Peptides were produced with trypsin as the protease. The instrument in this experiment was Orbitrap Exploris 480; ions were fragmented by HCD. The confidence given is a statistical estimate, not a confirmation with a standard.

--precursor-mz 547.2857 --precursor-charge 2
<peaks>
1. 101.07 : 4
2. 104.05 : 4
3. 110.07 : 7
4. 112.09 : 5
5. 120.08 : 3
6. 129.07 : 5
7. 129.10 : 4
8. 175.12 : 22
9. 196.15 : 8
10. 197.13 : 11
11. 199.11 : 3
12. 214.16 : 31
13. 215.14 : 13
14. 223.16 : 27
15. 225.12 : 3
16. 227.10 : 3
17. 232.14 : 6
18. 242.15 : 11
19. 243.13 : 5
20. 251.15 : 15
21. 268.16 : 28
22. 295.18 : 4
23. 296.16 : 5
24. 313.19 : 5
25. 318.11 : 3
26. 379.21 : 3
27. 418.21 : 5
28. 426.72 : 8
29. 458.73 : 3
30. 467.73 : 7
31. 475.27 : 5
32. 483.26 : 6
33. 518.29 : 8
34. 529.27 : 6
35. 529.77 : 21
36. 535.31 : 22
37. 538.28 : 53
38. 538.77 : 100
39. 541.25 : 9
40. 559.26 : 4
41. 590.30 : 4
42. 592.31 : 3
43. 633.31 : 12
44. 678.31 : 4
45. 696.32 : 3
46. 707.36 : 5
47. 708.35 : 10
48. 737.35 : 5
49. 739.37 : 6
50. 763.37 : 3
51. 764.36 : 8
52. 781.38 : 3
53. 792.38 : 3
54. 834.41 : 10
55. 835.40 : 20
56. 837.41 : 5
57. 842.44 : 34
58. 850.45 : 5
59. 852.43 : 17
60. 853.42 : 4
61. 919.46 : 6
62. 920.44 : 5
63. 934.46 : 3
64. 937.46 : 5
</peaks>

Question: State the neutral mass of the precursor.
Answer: The calculation (m/z − 1.00728) × 2 returns 1092.557 Da.

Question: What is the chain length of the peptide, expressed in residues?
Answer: Its length is 9 residues.

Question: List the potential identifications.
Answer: QIAMDGFRR (high)

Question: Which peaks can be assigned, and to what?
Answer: {"101.07": "a1", "104.05": "M immonium", "112.09": "R-NH3 immonium", "120.08": "F immonium", "175.12": "y1", "214.16": "a2", "225.12": "b2-NH3", "242.15": "b2", "268.16": "y4++", "295.18": "b3-H2O", "296.16": "b3-NH3", "313.19": "b3", "318.11": "int. AMD", "418.21": "y7-NH3++", "426.72": "y7++", "483.26": "y8++", "518.29": "y4-NH3", "535.31": "y4", "538.28": "prec-H2O++", "538.77": "prec-NH3++", "541.25": "b5-H2O", "559.26": "b5", "633.31": "y5-NH3", "763.37": "y6-H2O", "764.36": "y6-NH3", "781.38": "y6", "834.41": "y7-H2O", "835.40": "y7-NH3", "852.43": "y7", "919.46": "b8"}